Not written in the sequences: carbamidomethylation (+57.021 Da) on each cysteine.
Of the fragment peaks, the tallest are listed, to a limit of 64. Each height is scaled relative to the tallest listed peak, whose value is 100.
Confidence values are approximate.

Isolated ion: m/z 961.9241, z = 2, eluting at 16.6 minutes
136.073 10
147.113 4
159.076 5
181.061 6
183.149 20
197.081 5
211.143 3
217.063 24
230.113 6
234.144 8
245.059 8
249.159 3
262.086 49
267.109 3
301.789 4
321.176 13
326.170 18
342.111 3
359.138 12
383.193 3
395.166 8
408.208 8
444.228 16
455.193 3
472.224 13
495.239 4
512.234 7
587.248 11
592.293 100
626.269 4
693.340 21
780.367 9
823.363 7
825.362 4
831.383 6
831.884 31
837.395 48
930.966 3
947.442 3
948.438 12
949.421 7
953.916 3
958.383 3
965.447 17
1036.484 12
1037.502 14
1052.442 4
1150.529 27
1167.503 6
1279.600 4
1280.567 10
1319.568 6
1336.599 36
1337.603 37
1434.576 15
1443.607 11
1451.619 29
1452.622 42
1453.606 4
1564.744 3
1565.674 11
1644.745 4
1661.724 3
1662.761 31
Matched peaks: 147.11 is y1 +K, 234.14 is y2 +S, 321.18 is y3 +S, 408.21 is y4 +S, 495.24 is y5 +S, 592.29 is y6 +P, 693.34 is y7 +T, 780.37 is y8 +S, 837.40 is y9 +G, 965.45 is y10 +Q, 1036.48 is y11 +A, 1150.53 is y12 +N, 1336.60 is y14 +GE, 1451.62 is y15 +D, 831.38 is y17 2+ +PI, 262.09 is b2 +M[Oxidation]N, 359.14 is b3 +P, 472.22 is b4 +I, 587.25 is b5 +D, 958.38 is b9, 947.44 is y10-H2O, 948.44 is y10-NH3, 1319.57 is y14-NH3, 1434.58 is y15-NH3, 1644.75 is y17-NH3, 245.06 is b2-NH3, 342.11 is b3-NH3, 455.19 is b4-NH3, 444.23 is a4, 183.15 is PI-CO internal, 211.14 is PI internal, 326.17 is PID internal, 383.19 is PIDG internal, 512.23 is PIDGE internal, 1337.60 is y14 iso1, 1452.62 is y15 iso1
Proposed sequence: M[Oxidation]NPIDGENAQGSTPSSSSK (confidence 99%)
Molecular formula: C75H123N23O34S
Calculated mass: 1921.8323 Da
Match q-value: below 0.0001
From protein: Ubiquitin carboxyl-terminal hydrolase (SMACR_06800, A0A8S8ZPZ3)
Residues: 381-399
Protein's organism: Sordaria macrospora
Neutral mass: 1921.834 Da
Stretches of unproven order: M1-N2, G6-E7

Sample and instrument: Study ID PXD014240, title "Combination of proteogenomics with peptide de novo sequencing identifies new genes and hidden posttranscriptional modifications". Organism(s): Sordaria macrospora. Enzyme: trypsin.